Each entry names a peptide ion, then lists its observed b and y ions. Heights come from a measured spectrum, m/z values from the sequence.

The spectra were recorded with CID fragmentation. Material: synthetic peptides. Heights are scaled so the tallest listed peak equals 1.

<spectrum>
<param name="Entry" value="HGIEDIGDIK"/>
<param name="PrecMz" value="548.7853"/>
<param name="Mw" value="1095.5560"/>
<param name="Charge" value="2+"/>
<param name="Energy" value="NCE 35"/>
<mz>195.088 260.197 273.168 308.172 333.166 361.677 375.224 395.203 419.190 432.245 437.214 451.745 475.733 480.256 545.329 552.241 660.356 665.325 722.347 789.399 837.374 902.483 950.458 959.504</mz>
<relInt>0.12 0.52 0.01 0.08 0.01 0.01 0.02 0.01 0.01 0.04 0.06 0.01 0.01 0.01 0.01 0.02 0.05 0.06 0.01 0.16 1.00 0.16 0.18 0.34</relInt>
<assignment>"b(2)" "y(2)" "y(5)++" "b(3)" "b(6)++" "b(7)++" "y(3)" "y(7)++" "b(8)++" "y(4)" "b(4)" "y(8)++" "b(9)++" "y(9)++" "y(5)" "b(5)" "y(6)" "b(6)" "b(7)" "y(7)" "b(8)" "y(8)" "b(9)" "y(9)"</assignment>
</spectrum>

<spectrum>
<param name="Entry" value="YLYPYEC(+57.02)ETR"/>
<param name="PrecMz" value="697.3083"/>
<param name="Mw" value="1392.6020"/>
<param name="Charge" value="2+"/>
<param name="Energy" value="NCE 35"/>
<mz>276.167 277.155 405.209 429.177 440.218 477.703 537.271 559.235 565.240 615.777 829.377 857.346 954.399 989.407 1117.462 1118.450 1219.498 1230.546</mz>
<relInt>0.01 0.19 0.01 0.01 0.17 0.11 0.01 0.69 0.03 0.01 0.01 0.03 1.00 0.01 0.25 0.05 0.01 0.01</relInt>
<assignment>"y(2)" "b(2)" "y(3)" "y(6)++" "b(3)" "y(7)++" "b(4)" "y(8)++" "y(4)" "y(9)++" "b(6)" "y(6)" "y(7)" "b(7)" "y(8)" "b(8)" "b(9)" "y(9)"</assignment>
</spectrum>

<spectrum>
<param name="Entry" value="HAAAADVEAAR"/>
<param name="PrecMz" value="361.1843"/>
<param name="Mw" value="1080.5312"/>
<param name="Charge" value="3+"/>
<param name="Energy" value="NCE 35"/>
<mz>159.100 175.119 176.092 209.103 211.611 223.622 246.156 269.124 273.156 280.140 317.193 318.659 330.669 351.178 366.188 383.180 418.698 422.215 446.236 454.217 537.242 545.304 636.310 660.331 765.353</mz>
<relInt>0.01 0.09 0.01 0.01 0.02 0.11 0.17 0.08 0.32 0.01 0.63 0.85 0.08 0.06 0.01 0.65 0.27 0.10 1.00 0.05 0.74 0.05 0.21 0.01 0.02</relInt>
<assignment>"y(3)++" "y(1)" "b(4)++" "b(2)" "b(5)++" "y(4)++" "y(2)" "b(6)++" "y(5)++" "b(3)" "y(3)" "b(7)++" "y(6)++" "b(4)" "y(7)++" "b(8)++" "b(9)++" "b(5)" "y(4)" "b(10)++" "b(6)" "y(5)" "b(7)" "y(6)" "b(8)"</assignment>
</spectrum>

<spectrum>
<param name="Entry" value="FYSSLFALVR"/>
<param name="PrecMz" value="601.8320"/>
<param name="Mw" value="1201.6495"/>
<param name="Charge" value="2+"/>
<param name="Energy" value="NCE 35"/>
<mz>175.119 274.187 303.192 311.139 359.734 387.271 398.171 403.250 446.766 458.309 485.203 528.298 598.287 605.377 718.461 745.356 805.493 816.393 892.525 929.477 1028.545 1055.588</mz>
<relInt>0.02 0.08 0.01 0.26 0.01 0.10 0.10 0.01 0.01 0.19 0.06 0.05 0.01 0.01 0.40 0.05 0.18 0.04 1.00 0.06 0.04 0.05</relInt>
<assignment>"y(1)" "y(2)" "y(5)++" "b(2)" "y(6)++" "y(3)" "b(3)" "y(7)++" "y(8)++" "y(4)" "b(4)" "y(9)++" "b(5)" "y(5)" "y(6)" "b(6)" "y(7)" "b(7)" "y(8)" "b(8)" "b(9)" "y(9)"</assignment>
</spectrum>

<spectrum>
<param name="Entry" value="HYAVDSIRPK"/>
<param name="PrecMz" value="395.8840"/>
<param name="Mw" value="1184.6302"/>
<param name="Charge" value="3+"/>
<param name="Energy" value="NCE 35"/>
<mz>147.113 151.068 200.637 236.121 244.166 257.179 293.635 300.695 301.130 337.151 358.208 372.167 400.267 407.743 443.261 471.235 471.743 513.351 520.270 524.793 586.262 600.383 673.294 715.410 786.378 814.478 885.515 942.479</mz>
<relInt>0.01 0.01 0.01 0.01 0.07 0.03 0.01 1.00 1.00 0.02 0.15 0.14 0.11 0.03 0.16 0.37 0.37 0.13 0.06 0.24 0.36 0.17 0.07 0.11 0.01 0.02 0.01 0.01</relInt>
<assignment>"y(1)" "b(2)++" "y(3)++" "b(4)++" "y(2)" "y(4)++" "b(5)++" "y(5)++" "b(2)" "b(6)++" "y(6)++" "b(3)" "y(3)" "y(7)++" "y(8)++" "b(4)" "b(8)++" "y(4)" "b(9)++" "y(9)++" "b(5)" "y(5)" "b(6)" "y(6)" "b(7)" "y(7)" "y(8)" "b(8)"</assignment>
</spectrum>

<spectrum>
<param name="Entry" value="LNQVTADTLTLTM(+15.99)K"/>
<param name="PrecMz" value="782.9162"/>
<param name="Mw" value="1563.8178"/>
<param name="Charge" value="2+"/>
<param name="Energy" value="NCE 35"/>
<mz>228.134 294.148 356.193 395.196 412.233 455.261 505.265 508.280 555.789 556.309 605.323 609.328 627.346 669.353 722.412 726.374 742.373 823.459 843.421 938.486 956.505 1009.523 1057.552 1110.571 1170.636 1209.640 1271.684 1337.698 1418.720 1451.741</mz>
<relInt>0.02 0.05 0.17 0.26 0.01 0.21 0.01 0.15 0.01 0.07 0.01 0.39 0.09 0.21 0.12 0.05 0.14 0.17 0.04 0.45 0.16 0.37 0.08 1.00 0.10 0.26 0.03 0.06 0.02 0.01</relInt>
<assignment>"b(2)" "y(2)" "b(3)" "y(3)" "y(7)++" "b(4)" "y(9)++" "y(4)" "y(10)++" "b(5)" "y(11)++" "y(5)" "b(6)" "y(12)++" "y(6)" "y(13)++" "b(7)" "y(7)" "b(8)" "y(8)" "b(9)" "y(9)" "b(10)" "y(10)" "b(11)" "y(11)" "b(12)" "y(12)" "b(13)" "y(13)"</assignment>
</spectrum>